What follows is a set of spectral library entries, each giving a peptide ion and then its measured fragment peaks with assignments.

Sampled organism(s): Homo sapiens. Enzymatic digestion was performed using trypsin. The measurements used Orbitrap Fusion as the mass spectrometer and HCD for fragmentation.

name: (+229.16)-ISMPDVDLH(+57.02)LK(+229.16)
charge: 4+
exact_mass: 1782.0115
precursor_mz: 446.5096
m_z: [430.285,230.170,167.092,489.359,175.119,376.274,342.222,603.405,343.253,490.314,736.486,506.278,563.324,213.087,683.435,412.274,226.256,561.326,215.154,777.434,735.489,315.259,427.182,734.482,398.764,733.482,611.855,533.330,377.231,308.173,732.474,226.288,402.291,456.278,330.129,158.092,187.108,505.811,491.324,185.092,716.484,514.371,720.409,619.365,543.315,429.291,271.175,759.414,120.081,473.328,717.479,734.334,399.261,386.299,351.702,280.177,540.268,662.435,400.275,143.117,215.102,156.113,199.182,423.195,168.094,457.289,347.208,175.156,438.763,1042.367,428.179,1299.213,124.408]
intensity: [999,632,618,589,520,482,419,372,321,283,274,257,215,212,212,207,201,193,189,187,168,164,160,157,151,148,139,133,132,131,125,120,110,108,96,93,93,92,89,82,80,79,76,71,68,64,63,59,56,55,52,51,51,49,48,46,43,42,41,40,37,37,36,36,33,33,31,31,30,29,29,29,28]
label: ["b2","intact tag",null,"y2",null,"y1","y3^2",null,"b1",null,null,null,"y7^2","int PD","y3","b2-H2O",null,"b3",null,null,null,"a1","int PDVD",null,"y4^2",null,"y8^2","a3",null,"int LH(+57.02)",null,null,"a2","y5^2","int DVD",null,"int DV-CO","y6^2",null,"int PD-CO",null,null,null,null,"b3-H2O",null,null,null,null,null,null,null,null,null,null,"int LH(+57.02)-CO","int PDVDL",null,null,null,"int DV",null,null,"int DLH(+57.02)",null,null,null,null,null,null,null,null,null]
ID confidence: fairly confident, 90%